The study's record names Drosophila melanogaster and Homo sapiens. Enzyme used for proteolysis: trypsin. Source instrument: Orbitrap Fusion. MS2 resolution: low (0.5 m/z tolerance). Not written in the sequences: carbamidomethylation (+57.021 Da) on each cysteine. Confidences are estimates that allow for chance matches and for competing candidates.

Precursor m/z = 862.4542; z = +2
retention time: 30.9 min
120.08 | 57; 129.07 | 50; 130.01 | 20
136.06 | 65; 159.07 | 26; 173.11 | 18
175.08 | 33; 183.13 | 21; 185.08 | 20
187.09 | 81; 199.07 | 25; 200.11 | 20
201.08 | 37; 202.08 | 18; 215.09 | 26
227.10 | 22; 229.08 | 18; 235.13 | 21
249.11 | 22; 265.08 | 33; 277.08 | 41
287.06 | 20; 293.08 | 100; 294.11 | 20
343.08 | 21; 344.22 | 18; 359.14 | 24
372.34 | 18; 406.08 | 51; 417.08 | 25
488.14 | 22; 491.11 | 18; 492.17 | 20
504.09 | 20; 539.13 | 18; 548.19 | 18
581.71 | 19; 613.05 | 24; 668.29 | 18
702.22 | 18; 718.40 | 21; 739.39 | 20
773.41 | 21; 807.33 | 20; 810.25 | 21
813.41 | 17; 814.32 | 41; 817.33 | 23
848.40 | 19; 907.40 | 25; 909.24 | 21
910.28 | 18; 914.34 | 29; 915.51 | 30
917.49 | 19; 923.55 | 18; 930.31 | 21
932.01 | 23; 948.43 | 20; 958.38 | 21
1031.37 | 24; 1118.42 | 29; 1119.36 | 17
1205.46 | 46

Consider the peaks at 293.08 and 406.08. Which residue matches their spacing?
The match is leucine or isoleucine (L/I): gap 113.00, residue mass 113.08.

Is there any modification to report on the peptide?
No, none to report.

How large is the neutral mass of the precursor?
Using (m/z − 1.00728) × 2, the mass is 1722.894 Da.

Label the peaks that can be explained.
y3 at 359.14, y4 at 488.14, y6 at 702.22, y7 at 817.33, y8 at 930.31, y9 at 1031.37, y10 at 1118.42, y11 at 1205.46, b2 at 293.08, b3 at 406.08, b8 at 907.40, y1-H2O at 129.07, y2-NH3 at 229.08, a2 at 265.08, a4 at 491.11, y10 iso1 at 1119.36

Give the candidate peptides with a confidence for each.
YELLSSTIDVDEIVK (confidence 99%)

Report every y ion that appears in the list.
y3, y4, y6, y7, y8, y9, y10 and y11.

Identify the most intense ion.
The peak at m/z 293.08 comes from b2, that is, the first 2 residues (YE), charge 1+.

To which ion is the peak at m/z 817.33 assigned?
Identity of m/z 817.33: y7 - the last 7 residues (DVDEIVK), charge 1+.

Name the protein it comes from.
Uncharacterized protein, isoform A (Dmel\CG7692, Q9VVF8, Drosophila melanogaster), residues 562 to 576 (shared; other genes: 1).